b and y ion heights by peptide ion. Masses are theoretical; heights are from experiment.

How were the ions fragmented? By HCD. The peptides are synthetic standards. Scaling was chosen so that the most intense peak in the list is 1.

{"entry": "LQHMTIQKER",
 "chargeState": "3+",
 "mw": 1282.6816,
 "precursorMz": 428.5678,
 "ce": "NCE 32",
 "mz_array": [175.119, 774.447, 521.777, 560.315, 905.487, 432.257, 379.209, 304.162, 611.297, 510.249, 673.399, 242.150, 453.247, 387.727],
 "intensity_array": [1.00, 0.54, 0.53, 0.53, 0.49, 0.40, 0.22, 0.19, 0.17, 0.11, 0.11, 0.11, 0.10, 0.06],
 "label": ["y1", "y6", "y8^2", "y4", "y7", "y3", "b3", "y2", "b5", "b4", "y5", "b2", "y7^2", "y6^2"]}

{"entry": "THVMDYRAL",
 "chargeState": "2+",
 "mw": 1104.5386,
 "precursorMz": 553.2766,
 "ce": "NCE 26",
 "mz_array": [867.439, 239.114, 768.371, 338.182, 522.303, 502.753, 584.250, 637.330, 469.223, 132.102, 452.211, 487.729],
 "intensity_array": [1.00, 0.76, 0.55, 0.37, 0.37, 0.27, 0.13, 0.12, 0.04, 0.02, 0.02, 0.02],
 "label": ["y7", "b2", "y6", "b3", "y4", "y8^2", "b5", "y5", "b4", "y1", "b7^2", "b8^2"]}

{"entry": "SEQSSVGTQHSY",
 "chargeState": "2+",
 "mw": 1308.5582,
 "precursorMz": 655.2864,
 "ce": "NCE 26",
 "mz_array": [692.300, 965.432, 547.249, 217.082, 345.140, 791.368, 878.400, 432.173, 406.172, 635.278, 1093.491, 618.273, 534.231, 519.205, 675.294, 269.113, 564.749, 611.770, 521.233, 1041.460, 182.081, 776.342, 439.704, 904.401, 1128.492],
 "intensity_array": [1.00, 0.50, 0.46, 0.40, 0.34, 0.33, 0.32, 0.18, 0.17, 0.15, 0.13, 0.08, 0.08, 0.08, 0.06, 0.05, 0.04, 0.03, 0.02, 0.02, 0.02, 0.01, 0.01, 0.01, 0.01],
 "label": ["y6", "y9", "y10^2", "b2", "b3", "y7", "y8", "b4", "y3", "y5", "y10", "b6", "y4", "b5", "b7", "y2", "b11^2", "y11^2", "b10^2", "b10", "y1", "b8", "y8^2", "b9", "b11"]}

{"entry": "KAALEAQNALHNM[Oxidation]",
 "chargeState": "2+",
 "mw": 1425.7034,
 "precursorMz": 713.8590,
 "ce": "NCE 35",
 "mz_array": [166.053, 417.155, 280.096, 1010.563, 914.415, 200.139, 897.479, 271.176, 1043.458, 530.239, 574.315, 631.336, 601.276, 384.261, 513.303, 715.319, 1147.622, 449.243, 1227.579, 1156.542, 584.340, 358.163, 1298.616, 826.442, 712.399],
 "intensity_array": [1.00, 0.46, 0.29, 0.21, 0.18, 0.14, 0.13, 0.13, 0.13, 0.12, 0.11, 0.11, 0.11, 0.11, 0.09, 0.08, 0.06, 0.06, 0.06, 0.05, 0.05, 0.05, 0.04, 0.04, 0.04],
 "label": ["y1", "y3", "y2", "b10", "y8", "b2", "b9", "b3", "y9", "y4", "b11^2", "b12^2", "y5", "b4", "b5", "y6", "b11", "b9^2", "y11", "y10", "b6", "y6^2", "y12", "b8", "b7"]}

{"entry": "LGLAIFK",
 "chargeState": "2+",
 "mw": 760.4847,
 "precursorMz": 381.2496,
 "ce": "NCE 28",
 "mz_array": [648.408, 294.181, 591.386, 478.302, 171.113, 355.234, 407.265, 147.113, 296.197, 284.197],
 "intensity_array": [1.00, 0.25, 0.25, 0.22, 0.12, 0.09, 0.09, 0.07, 0.04, 0.03],
 "label": ["y6", "y2", "y5", "y4", "b2", "b4", "y3", "y1", "y5^2", "b3"]}

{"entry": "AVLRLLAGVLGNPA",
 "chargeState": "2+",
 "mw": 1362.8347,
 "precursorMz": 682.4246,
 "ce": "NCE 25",
 "mz_array": [187.108, 1177.742, 893.593, 1006.677, 471.256, 737.503, 1063.699, 666.466, 301.151, 358.172, 447.300, 532.353, 503.842, 589.374, 794.525, 627.346, 698.383, 637.901, 171.113, 440.298, 553.382, 570.325, 397.766, 284.197, 811.467, 1193.736],
 "intensity_array": [1.00, 0.53, 0.26, 0.15, 0.10, 0.10, 0.08, 0.07, 0.07, 0.06, 0.05, 0.05, 0.04, 0.04, 0.03, 0.03, 0.02, 0.02, 0.02, 0.01, 0.01, 0.01, 0.01, 0.01, 0.01, 0.01],
 "label": ["y2", "b12", "b9", "b10", "y5", "b7", "b11", "b6", "y3", "y4", "b9^2", "b11^2", "b10^2", "b12^2", "b8", "y7", "y8", "b13^2", "b2", "b4", "b5", "y6", "b8^2", "b3", "y9", "y12"]}

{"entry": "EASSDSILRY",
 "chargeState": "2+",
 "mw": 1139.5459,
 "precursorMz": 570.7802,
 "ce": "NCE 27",
 "mz_array": [940.473, 651.382, 766.409, 451.266, 853.441, 338.182, 564.350, 201.087, 182.081, 1011.511, 288.119, 470.740, 427.224, 959.479, 490.178, 480.243],
 "intensity_array": [1.00, 0.88, 0.71, 0.69, 0.55, 0.48, 0.35, 0.26, 0.12, 0.07, 0.05, 0.04, 0.03, 0.02, 0.01, 0.01],
 "label": ["y8", "y5", "y6", "y3", "y7", "y2", "y4", "b2", "y1", "y9", "b3", "y8^2", "y7^2", "b9", "b5", "b9^2"]}

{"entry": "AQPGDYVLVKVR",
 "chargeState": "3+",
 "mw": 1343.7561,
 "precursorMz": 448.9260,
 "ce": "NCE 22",
 "mz_array": [573.338, 200.103, 614.435, 524.811, 501.351, 713.503, 402.282, 496.300, 876.567, 1048.615, 438.787, 274.187, 175.119, 991.594, 357.255, 307.721],
 "intensity_array": [1.00, 0.15, 0.03, 0.02, 0.01, 0.01, 0.01, 0.01, 0.01, 0.01, 0.01, 0.01, 0.01, 0.01, 0.01, 0.01],
 "label": ["y10^2", "b2", "y5", "y9^2", "y4", "y6", "y3", "y8^2", "y7", "y9", "y7^2", "y2", "y1", "y8", "y6^2", "y5^2"]}

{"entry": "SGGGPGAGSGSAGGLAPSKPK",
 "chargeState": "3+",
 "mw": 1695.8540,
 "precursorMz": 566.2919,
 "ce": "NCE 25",
 "mz_array": [719.886, 607.330, 556.345, 259.104, 671.360, 776.908, 642.849, 627.382, 748.397, 278.676, 484.215, 957.402, 145.061, 314.195, 854.509, 202.082, 578.820, 244.166, 413.178, 427.758, 805.418, 797.488, 535.304, 1070.486, 356.156, 399.248, 147.113, 727.355, 1141.523, 459.293, 775.882, 541.237],
 "intensity_array": [1.00, 0.65, 0.54, 0.26, 0.24, 0.23, 0.22, 0.19, 0.19, 0.14, 0.13, 0.12, 0.12, 0.09, 0.07, 0.06, 0.06, 0.06, 0.05, 0.05, 0.04, 0.04, 0.03, 0.03, 0.03, 0.02, 0.02, 0.02, 0.02, 0.02, 0.02, 0.02],
 "label": ["y17^2", "y14^2", "y5", "b4", "y16^2", "y19^2", "y15^2", "y6", "y18^2", "y5^2", "b7", "b14", "b2", "y6^2", "y9", "b3", "y13^2", "y2", "b6", "y9^2", "y20^2", "y8", "y12^2", "b15", "b5", "y8^2", "y1", "b19^2", "b16", "y4", "b20^2", "b8"]}